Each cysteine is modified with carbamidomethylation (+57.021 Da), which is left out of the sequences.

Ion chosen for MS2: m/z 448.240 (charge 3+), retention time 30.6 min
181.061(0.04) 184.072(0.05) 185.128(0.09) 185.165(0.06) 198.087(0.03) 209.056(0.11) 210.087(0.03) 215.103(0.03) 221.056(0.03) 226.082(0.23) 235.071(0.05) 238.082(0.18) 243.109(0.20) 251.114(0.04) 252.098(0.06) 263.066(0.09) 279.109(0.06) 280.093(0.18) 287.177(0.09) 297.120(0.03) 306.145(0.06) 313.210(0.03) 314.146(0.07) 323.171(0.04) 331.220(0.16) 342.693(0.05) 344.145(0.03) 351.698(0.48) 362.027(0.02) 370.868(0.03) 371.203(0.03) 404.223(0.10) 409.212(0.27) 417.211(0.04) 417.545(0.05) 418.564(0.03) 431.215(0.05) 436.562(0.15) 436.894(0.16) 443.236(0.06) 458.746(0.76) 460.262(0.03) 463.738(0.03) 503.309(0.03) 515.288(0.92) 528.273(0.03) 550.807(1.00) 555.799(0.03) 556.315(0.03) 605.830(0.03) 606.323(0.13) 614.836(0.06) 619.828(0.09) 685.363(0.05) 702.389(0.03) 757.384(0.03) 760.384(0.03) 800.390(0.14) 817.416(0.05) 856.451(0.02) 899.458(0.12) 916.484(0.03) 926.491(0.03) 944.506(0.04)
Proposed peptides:
#1 NQAIVDEIERR, probability 0.99
Monoisotopic mass: 1341.7001 Da
Protein's organism: Chaetomium thermophilum
Precursor neutral mass: 1341.698 Da
Order not fixed by the main ion series: none
Matched peaks: 550.807 y9 2+, 515.288 y8 2+, 458.746 y7 2+, 351.698 y5 2+, 409.212 y6 2+, 226.082 b2-NH3, 243.109 b2, 331.220 y2, 800.390 y6-NH3, 606.323 y10-NH3 2+, 899.458 y7-NH3, 287.177 y4 2+, 185.128 int(AI), 314.146 b3, 614.836 y10 2+, 443.236 y3-NH3, 685.363 y5-NH3, 342.693 y5-H2O 2+, 817.416 y6, 916.484 y7, 344.145 int(VDE), 297.120 b3-NH3, 556.315 y4-NH3, 605.830 y10-H2O 2+, 313.210 y2-H2O, 215.103 int(VD), 702.389 y5, 460.262 y3

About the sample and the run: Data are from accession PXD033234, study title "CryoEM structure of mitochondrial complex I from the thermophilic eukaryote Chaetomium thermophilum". Taxon: Thermochaetoides thermophila. Conditions of this sample: material: purified mitochondrial complex I. Cleaved with trypsin. Spectra were acquired by HCD fragmentation; the instrument was Orbitrap Fusion Lumos.